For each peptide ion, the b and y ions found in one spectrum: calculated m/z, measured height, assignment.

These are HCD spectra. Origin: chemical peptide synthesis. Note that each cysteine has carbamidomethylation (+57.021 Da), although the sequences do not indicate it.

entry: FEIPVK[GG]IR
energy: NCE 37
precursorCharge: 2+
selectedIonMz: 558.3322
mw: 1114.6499
m_z: [175.119, 277.118, 288.203, 363.735, 530.341, 629.409, 726.462, 839.546, 968.589]
intensity: [11, 44, 4, 22, 12, 9, 100, 13, 2]
assignment: ["y1", "b2", "y2", "y5 2+", "y3", "y4", "y5", "y6", "y7"]

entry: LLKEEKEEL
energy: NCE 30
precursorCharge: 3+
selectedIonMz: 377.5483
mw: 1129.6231
m_z: [132.102, 227.175, 261.145, 371.229, 390.187, 452.735, 484.313, 500.271, 509.277, 518.282, 613.356, 647.325, 776.367, 904.462]
intensity: [41, 10, 3, 15, 2, 100, 4, 40, 72, 21, 4, 17, 58, 20]
assignment: ["y1", "b2", "y2", "b6 2+", "y3", "y7 2+", "b4", "b8 2+", "y8 2+", "y4", "b5", "y5", "y6", "y7"]

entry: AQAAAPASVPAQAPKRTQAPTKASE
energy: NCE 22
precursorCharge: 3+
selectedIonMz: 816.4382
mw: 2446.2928
m_z: [200.103, 271.140, 342.177, 413.214, 840.955, 890.489, 934.005, 969.524, 1018.050, 1053.569, 1089.087, 1124.606]
intensity: [12, 10, 9, 19, 6, 2, 4, 2, 100, 18, 13, 20]
assignment: ["b2", "b3", "b4", "b5", "y16 2+", "y17 2+", "y18 2+", "y19 2+", "y20 2+", "y21 2+", "y22 2+", "y23 2+"]

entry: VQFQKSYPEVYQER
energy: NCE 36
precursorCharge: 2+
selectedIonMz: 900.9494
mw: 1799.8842
m_z: [175.119, 228.134, 304.162, 375.203, 432.220, 460.727, 503.261, 595.283, 649.822, 694.352, 718.388, 823.394, 881.452, 920.447, 1083.510, 1170.543, 1298.638, 1426.696, 1573.765]
intensity: [17, 65, 4, 18, 5, 1, 2, 13, 2, 19, 7, 6, 1, 100, 35, 80, 36, 10, 8]
assignment: ["y1", "b2", "y2", "b3", "y3", "y7 2+", "b4", "y4", "y10 2+", "y5", "b6", "y6", "b7", "y7", "y8", "y9", "y10", "y11", "y12"]

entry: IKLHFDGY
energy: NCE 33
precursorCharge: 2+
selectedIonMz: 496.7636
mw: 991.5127
m_z: [182.081, 239.103, 242.186, 354.130, 355.270, 377.716, 406.227, 440.222, 492.329, 501.198, 638.257, 639.398, 751.341, 754.425, 811.446, 879.436]
intensity: [100, 61, 20, 12, 8, 13, 7, 23, 21, 19, 59, 8, 65, 14, 15, 89]
assignment: ["y1", "y2", "b2", "y3", "b3", "b6 2+", "b7 2+", "y7 2+", "b4", "y4", "y5", "b5", "y6", "b6", "b7", "y7"]

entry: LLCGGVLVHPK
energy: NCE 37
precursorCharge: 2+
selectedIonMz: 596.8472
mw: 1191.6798
m_z: [147.113, 227.175, 244.166, 381.224, 387.206, 480.293, 483.763, 593.377, 600.317, 692.445, 749.467, 806.488, 949.529, 966.519]
intensity: [16, 37, 100, 73, 11, 15, 24, 42, 8, 11, 29, 73, 9, 87]
assignment: ["y1", "b2", "y2", "y3", "b3", "y4", "y9 2+", "y5", "b6", "y6", "y7", "y8", "b9", "y9"]

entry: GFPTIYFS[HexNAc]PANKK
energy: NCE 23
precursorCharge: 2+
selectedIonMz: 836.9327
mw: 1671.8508
m_z: [147.113, 302.150, 403.198, 516.282, 557.341, 635.838, 679.345, 734.888, 808.422, 826.413, 847.452, 994.520, 1157.584, 1270.668, 1371.715]
intensity: [1, 1, 3, 11, 8, 1, 7, 100, 1, 5, 7, 12, 30, 5, 3]
assignment: ["y1", "b3", "b4", "b5", "y5", "y9 2+", "b6", "y11 2+", "y12 2+", "b7", "y6", "y7", "y8", "y9", "y10"]

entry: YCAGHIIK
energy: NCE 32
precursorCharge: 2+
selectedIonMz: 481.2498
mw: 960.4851
m_z: [147.113, 260.197, 295.113, 324.101, 351.655, 373.281, 395.138, 399.718, 510.340, 567.361, 589.219, 638.398, 702.303, 798.429, 815.387]
intensity: [28, 15, 2, 25, 3, 10, 2, 27, 7, 27, 19, 100, 17, 57, 6]
assignment: ["y1", "y2", "b5 2+", "b2", "b6 2+", "y3", "b3", "y7 2+", "y4", "y5", "b5", "y6", "b6", "y7", "b7"]

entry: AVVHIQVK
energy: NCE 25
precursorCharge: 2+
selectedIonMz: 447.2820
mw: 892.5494
m_z: [147.113, 171.113, 246.181, 270.181, 312.695, 324.695, 362.229, 374.240, 407.240, 411.763, 487.324, 520.324, 624.383, 648.383, 723.451, 747.451, 822.520]
intensity: [20, 47, 6, 7, 35, 2, 100, 9, 11, 21, 29, 7, 57, 14, 58, 13, 1]
assignment: ["y1", "b2", "y2", "b3", "y5 2+", "b6 2+", "y6 2+", "y3", "b4", "y7 2+", "y4", "b5", "y5", "b6", "y6", "b7", "y7"]

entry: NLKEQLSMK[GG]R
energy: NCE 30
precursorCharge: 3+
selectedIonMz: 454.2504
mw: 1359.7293
m_z: [175.119, 228.134, 307.169, 318.168, 417.257, 485.272, 548.297, 567.308, 613.330, 623.850, 635.329, 726.414, 748.413, 876.472, 1005.515]
intensity: [12, 8, 4, 8, 19, 6, 44, 37, 31, 25, 100, 6, 12, 5, 8]
assignment: ["y1", "b2", "b5 2+", "y4 2+", "y2", "b4", "y3", "y8 2+", "b5", "y9 2+", "y4", "b6", "y5", "y6", "y7"]